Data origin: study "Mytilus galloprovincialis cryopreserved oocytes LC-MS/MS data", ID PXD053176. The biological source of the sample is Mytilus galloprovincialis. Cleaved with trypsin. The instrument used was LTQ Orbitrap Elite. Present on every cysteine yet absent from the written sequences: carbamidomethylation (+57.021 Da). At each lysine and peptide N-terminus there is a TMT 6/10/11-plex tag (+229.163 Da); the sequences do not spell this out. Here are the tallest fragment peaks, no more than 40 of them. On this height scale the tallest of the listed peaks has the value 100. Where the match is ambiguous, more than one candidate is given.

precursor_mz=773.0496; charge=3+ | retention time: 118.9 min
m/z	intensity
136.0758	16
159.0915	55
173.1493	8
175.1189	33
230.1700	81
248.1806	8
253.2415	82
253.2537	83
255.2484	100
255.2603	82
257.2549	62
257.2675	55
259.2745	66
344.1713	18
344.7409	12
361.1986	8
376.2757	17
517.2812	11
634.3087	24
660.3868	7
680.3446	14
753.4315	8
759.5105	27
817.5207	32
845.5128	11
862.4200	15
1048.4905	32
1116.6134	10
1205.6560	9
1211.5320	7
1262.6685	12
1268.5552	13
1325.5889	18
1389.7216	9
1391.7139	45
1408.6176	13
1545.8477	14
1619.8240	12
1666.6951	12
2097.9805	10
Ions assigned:
tag ion: 230.1700
imm(W): 159.0915
b9-CH4SO: 1391.7139
y1: 175.1189
a3: 817.5207
y8: 1048.4905
y4: 634.3087
y2-NH3: 344.1713
y11: 1325.5889
imm(Y): 136.0758
y6: 862.4200
b11-CH4SO: 1619.8240
b3: 845.5128
b7-CH4SO: 1205.6560
y2: 361.1986
What it could be:
1. KEEM[Oxidation]GGYGEVESWWR | confident
PTMs: oxidation on M4
Chemical formula: C98[13C]8H155N23[15N]2O31S
Calculated mass: 2316.1251 Da
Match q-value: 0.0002
Order not fixed by the main ion series: K1-E3, G5-Y7, G8-E9, V10-E11, S12-W13
Likely interfering peptide: AESYITFEK, charge 2, m/z 773.43; its peaks: y1 376.2757, b3 517.2812, b4 680.3446, y4 753.4315, y7 1116.6134